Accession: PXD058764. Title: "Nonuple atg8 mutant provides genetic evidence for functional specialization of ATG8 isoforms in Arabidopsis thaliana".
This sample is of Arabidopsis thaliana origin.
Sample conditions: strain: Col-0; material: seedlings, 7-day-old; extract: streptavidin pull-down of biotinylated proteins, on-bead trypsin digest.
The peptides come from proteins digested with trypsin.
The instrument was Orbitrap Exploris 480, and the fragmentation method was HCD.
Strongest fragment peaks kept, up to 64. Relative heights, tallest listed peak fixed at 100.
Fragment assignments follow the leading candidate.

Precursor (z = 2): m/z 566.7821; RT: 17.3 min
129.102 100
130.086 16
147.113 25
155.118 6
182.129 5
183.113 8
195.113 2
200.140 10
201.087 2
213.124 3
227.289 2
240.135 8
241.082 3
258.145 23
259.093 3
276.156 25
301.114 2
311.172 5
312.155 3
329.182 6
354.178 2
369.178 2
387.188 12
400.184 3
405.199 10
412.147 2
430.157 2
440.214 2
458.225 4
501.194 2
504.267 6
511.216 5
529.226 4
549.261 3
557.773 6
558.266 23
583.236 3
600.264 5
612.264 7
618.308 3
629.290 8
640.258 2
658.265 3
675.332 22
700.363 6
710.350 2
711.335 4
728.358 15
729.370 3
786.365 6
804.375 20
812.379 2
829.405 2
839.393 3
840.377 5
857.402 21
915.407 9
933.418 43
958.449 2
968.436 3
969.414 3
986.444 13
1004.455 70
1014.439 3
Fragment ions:
y1	147.113
y2	276.156
y3	405.199
y4	504.267
y5	618.308
y6	675.332
y7	804.375
y8	933.418
y9	1004.455
b2	200.140
b3	329.182
b4	458.225
b6	629.290
b7	728.358
b8	857.402
b9	986.444
y1-H2O	129.102
y1-NH3	130.086
y2-H2O	258.145
y3-H2O	387.188
y7-H2O	786.365
y8-H2O	915.407
b2-H2O	182.129
b2-NH3	183.113
b3-H2O	311.172
b3-NH3	312.155
b4-H2O	440.214
b6-NH3	612.264
b7-H2O	710.350
b7-NH3	711.335
b8-H2O	839.393
b8-NH3	840.377
b9-H2O	968.436
b9-NH3	969.414
a7	700.363
a8	829.405
a9	958.449
p-H2O^2	557.773
p-NH3^2	558.266
internal-AE	201.087
internal-EE-H2O	241.082
internal-EE	259.093
internal-EGN	301.114
internal-EGNV	400.184
internal-EEGN	430.157
Leading candidate: KAEEGNVEEK
P(correct): 90%
PTMs: none
Chemical formula: C46H77N13O20
Monoisotopic mass: 1131.5408 Da
Precursor error: +7.8 ppm
Backbone bonds with an ion: 9 of 9
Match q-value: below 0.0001
Order not fixed by the main ion series: none